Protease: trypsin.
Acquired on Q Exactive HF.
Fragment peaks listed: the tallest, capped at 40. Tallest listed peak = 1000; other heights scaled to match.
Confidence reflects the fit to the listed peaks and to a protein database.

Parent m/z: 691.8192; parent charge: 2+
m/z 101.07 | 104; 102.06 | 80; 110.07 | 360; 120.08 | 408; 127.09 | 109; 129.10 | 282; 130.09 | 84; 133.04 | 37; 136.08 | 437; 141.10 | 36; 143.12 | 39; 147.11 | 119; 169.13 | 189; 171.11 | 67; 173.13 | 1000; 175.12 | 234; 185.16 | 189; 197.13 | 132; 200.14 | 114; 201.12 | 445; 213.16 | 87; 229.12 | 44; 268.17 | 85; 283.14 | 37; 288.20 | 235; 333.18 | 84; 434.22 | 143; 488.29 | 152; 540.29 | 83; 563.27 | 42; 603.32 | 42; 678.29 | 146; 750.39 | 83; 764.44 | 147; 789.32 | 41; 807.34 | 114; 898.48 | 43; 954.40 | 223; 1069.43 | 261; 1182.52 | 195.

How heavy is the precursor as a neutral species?
1381.624 Da, obtained as 2 × (m/z − 1.00728).

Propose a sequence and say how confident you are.
SILDFEDETGEK, near certain

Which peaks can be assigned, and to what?
y1 (147.11), y3 (333.18), y4 (434.22), y5 (563.27), y6 (678.29), y7 (807.34), y8 (954.40), y9 (1069.43), y10 (1182.52), b2 (201.12), y1-H2O (129.10), y1-NH3 (130.09), y7-H2O (789.32), a2 (173.13), int LD (229.12), Imm-E (102.06), Imm-F (120.08)

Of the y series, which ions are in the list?
y1, y3, y4, y5, y6, y7, y8, y9 and y10.